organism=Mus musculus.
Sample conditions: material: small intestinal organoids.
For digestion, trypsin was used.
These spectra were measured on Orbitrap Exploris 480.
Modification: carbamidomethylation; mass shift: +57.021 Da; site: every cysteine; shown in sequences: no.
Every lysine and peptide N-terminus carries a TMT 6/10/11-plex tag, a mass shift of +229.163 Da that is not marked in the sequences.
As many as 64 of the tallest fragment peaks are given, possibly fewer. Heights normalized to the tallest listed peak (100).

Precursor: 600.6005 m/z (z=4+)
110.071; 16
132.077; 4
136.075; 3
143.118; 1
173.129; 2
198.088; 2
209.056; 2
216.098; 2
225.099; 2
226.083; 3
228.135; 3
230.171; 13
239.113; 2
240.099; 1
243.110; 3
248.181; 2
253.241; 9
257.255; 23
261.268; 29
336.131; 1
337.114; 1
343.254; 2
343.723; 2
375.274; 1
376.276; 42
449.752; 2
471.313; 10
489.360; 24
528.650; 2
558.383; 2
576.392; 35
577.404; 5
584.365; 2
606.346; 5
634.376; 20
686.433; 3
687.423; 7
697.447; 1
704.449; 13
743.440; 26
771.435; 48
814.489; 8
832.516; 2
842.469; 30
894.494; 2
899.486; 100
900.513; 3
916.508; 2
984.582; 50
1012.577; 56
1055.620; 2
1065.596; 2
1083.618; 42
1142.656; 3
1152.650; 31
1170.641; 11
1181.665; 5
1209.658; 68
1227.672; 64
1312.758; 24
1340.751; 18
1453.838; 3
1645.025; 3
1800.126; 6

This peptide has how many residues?
18 residues in total.

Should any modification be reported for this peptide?
None to report.

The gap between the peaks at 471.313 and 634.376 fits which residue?
Difference 163.063, in line with tyrosine (Y) (residue mass 163.063).

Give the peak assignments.
* 376.276 = y1
* 489.360 = y2
* 576.392 = y3
* 704.449 = y4
* 832.516 = y5
* 343.254 = b1
* 471.313 = b2
* 634.376 = b3
* 771.435 = b4
* 842.469 = b5
* 899.486 = b6
* 1012.577 = b7
* 1083.618 = b8
* 1170.641 = b9
* 1227.672 = b10
* 1340.751 = b11
* 1453.838 = b12
* 558.383 = y3-H2O
* 686.433 = y4-H2O
* 687.423 = y4-NH3
* 343.723 = y4-H2O++
* 1065.596 = b8-H2O
* 1209.658 = b10-H2O
* 743.440 = a4
* 984.582 = a7
* 1055.620 = a8
* 1142.656 = a9
* 1312.758 = a11
* 198.088 = int(QS-H2O)
* 216.098 = int(QS)
* 228.135 = int(LN)
* 243.110 = int(NQ)
* 110.071 = imm. H
* 136.075 = imm. Y
* 230.171 = whole tag

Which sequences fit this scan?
{"LQYHAGLASGLLNQQSLK": "99%"}

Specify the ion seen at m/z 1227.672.
m/z 1227.672 is identified as b10, representing the first 10 residues (LQYHAGLASG), charge 1+.

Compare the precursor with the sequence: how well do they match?
Referenced to the computed m/z of 600.6007, the error is -0.4 ppm.

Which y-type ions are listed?
y1, y2, y3, y4 and y5.